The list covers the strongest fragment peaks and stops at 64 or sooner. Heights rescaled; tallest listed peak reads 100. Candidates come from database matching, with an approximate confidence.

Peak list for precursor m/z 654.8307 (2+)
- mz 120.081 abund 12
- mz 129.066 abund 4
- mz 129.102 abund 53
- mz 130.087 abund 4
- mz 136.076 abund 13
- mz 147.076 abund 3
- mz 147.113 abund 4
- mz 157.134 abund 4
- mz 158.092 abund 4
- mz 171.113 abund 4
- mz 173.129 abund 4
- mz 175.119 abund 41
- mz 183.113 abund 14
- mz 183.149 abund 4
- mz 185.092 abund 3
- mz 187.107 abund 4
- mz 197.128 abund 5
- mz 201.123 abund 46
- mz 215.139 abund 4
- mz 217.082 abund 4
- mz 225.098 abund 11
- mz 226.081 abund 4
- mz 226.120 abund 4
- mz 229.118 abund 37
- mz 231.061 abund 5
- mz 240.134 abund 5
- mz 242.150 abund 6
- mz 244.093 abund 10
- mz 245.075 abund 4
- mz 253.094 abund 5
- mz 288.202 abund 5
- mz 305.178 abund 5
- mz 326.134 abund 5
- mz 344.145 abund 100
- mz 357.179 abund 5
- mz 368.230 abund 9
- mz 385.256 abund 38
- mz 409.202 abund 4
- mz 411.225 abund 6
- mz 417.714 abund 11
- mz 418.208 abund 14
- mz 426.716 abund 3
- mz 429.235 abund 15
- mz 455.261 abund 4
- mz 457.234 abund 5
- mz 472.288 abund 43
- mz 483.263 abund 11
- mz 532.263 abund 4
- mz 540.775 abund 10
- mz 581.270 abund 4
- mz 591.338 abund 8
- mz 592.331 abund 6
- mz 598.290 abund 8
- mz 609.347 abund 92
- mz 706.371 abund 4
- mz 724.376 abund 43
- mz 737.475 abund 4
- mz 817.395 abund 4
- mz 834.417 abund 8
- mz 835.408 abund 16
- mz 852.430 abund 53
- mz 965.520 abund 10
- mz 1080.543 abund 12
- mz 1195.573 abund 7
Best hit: LDDIQDHSPLR (99%)
PTMs: none; Chemical formula: C55H89N17O20; Theoretical neutral mass: 1307.6470 Da; Precursor mass error: -0.1 ppm; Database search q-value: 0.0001; Measured neutral mass: 1307.647 Da; Order not shown by the fragments: none
Annotation: 158.092 = y1-NH3, 175.119 = y1, 185.092 = int(SP), 201.123 = a2, 225.098 = int(HS), 229.118 = b2, 231.061 = int(DD), 242.150 = int(IQ), 244.093 = int(QD), 253.094 = int(DH), 288.202 = y2, 305.178 = y5^2+, 326.134 = b3-H2O, 344.145 = b3, 357.179 = int(DIQ), 368.230 = y3-NH3, 385.256 = y3, 417.714 = y7-H2O^2+, 418.208 = y7-NH3^2+, 426.716 = y7^2+, 429.235 = a4, 455.261 = y4-NH3, 457.234 = b4, 472.288 = y4, 483.263 = y8^2+, 532.263 = y9-NH3^2+, 540.775 = y9^2+, 591.338 = y5-H2O, 598.290 = y10^2+, 609.347 = y5, 724.376 = y6, 834.417 = y7-H2O, 835.408 = y7-NH3, 852.430 = y7, 965.520 = y8, 1080.543 = y9, 1195.573 = y10

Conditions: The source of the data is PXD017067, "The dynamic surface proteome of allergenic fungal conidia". Experimental condition: organism: Alternaria alternata; material: resting conidia. Protease for the digest: trypsin. These spectra were measured on Q Exactive.